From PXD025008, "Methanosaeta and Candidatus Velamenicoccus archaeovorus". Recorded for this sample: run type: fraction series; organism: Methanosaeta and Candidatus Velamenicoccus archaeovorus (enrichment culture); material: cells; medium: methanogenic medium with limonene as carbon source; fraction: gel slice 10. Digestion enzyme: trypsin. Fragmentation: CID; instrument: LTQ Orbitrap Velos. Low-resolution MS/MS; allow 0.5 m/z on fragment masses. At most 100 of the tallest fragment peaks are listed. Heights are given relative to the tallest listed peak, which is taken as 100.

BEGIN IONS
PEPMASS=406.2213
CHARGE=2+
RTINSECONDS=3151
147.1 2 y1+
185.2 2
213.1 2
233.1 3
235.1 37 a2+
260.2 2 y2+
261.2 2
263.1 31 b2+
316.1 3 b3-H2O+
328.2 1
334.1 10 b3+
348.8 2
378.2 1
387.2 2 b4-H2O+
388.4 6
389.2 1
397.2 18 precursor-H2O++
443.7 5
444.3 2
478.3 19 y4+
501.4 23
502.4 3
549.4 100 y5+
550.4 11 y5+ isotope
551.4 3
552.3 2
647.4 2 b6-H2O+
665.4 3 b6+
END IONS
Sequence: DFAAFIK
Conf.: high
Formula: C40H58N8O10; Precursor mass error: +0.6 ppm; Explained intensity: 81%; Cleavages seen: 4 of 6; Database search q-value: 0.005; Residues whose order the peaks leave open: D1-F2, A4-F5